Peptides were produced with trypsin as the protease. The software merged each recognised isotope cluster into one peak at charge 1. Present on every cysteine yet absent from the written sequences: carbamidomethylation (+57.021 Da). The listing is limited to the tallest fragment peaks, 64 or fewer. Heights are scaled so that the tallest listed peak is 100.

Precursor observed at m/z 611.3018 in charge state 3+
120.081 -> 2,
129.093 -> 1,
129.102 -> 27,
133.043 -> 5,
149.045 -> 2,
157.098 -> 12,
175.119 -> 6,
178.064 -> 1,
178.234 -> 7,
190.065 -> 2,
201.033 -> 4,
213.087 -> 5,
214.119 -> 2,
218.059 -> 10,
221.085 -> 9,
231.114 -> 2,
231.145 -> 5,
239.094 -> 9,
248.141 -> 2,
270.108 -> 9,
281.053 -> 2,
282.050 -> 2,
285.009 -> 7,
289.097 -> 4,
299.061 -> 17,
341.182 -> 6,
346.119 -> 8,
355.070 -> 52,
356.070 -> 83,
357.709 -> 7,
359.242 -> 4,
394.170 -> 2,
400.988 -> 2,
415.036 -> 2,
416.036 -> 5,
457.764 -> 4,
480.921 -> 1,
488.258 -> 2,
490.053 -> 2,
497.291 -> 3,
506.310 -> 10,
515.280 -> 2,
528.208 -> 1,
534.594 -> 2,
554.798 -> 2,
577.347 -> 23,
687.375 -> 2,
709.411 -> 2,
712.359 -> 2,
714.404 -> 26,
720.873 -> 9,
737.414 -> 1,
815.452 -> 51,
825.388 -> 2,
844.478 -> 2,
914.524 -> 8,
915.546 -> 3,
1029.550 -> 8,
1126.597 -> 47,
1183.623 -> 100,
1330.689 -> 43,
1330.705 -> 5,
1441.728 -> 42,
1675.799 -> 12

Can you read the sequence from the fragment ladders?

Precursor record: m/z 611.3018 | charge 3+ | neutral mass 1830.884 Da.

y series, reading in from the C-terminus, initial value water plus a proton (19.018):
y1 175.119: +156.101 = R
y3 359.242: +184.123 = tentatively A + L/I, order unknown
y4 506.310: +147.068 = F
y5 577.347: +71.037 = A
y6 714.404: +137.057 = H
y7 815.452: +101.048 = T
y8 914.524: +99.072 = V
y9 1029.550: +115.026 = D
y10 1126.597: +97.047 = P
y11 1183.623: +57.026 = G
y12 1330.689: +147.066 = F
y ion 1675.799: +345.110 = a gap (residues unknown)
From the last y ion to the whole peptide (MH+): 156.09 = tentatively R, or G + V, order unknown

b series, N-terminal end first, starting from the mass of a proton (1.007):
b ion 157.098: +156.091 = tentatively R, or G + V, order unknown
b ion 214.119: +57.021 = G

The complement of y 1330.689 lies 288.09 from b 214.119: tentatively C(+57.02) + Q, order unknown

Putting the steps together: {156.091}G{288.09}FGPDVTHAF{184.123}R. This is not a full sequence.

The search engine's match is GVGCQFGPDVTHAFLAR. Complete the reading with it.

156.091: GV, 156.090 by calculation
288.09: C[+57.0215]Q, 288.089 by calculation
184.123: LA, 184.121 by calculation
The peptide's calculated mass is 1830.884 Da.

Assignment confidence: 99%
Peak labels:
175.12: y1
359.24: y3
506.31: y4
577.35: y5
714.40: y6
357.71: y6(2+)
815.45: y7
914.52: y8
457.76: y8(2+)
1029.55: y9
515.28: y9(2+)
1126.60: y10
1183.62: y11
1330.69: y12
1675.80: y15
157.10: b2
214.12: b3
554.80: y10-H2O(2+)
1441.73: y13-NH3
720.87: y13-H2O(2+)
129.10: a2
190.07: internal GC-CO
213.09: internal PD
218.06: internal GC
270.11: internal GPD
289.10: internal CQ
346.12: internal GCQ
120.08: immonium F
133.04: immonium C(cam)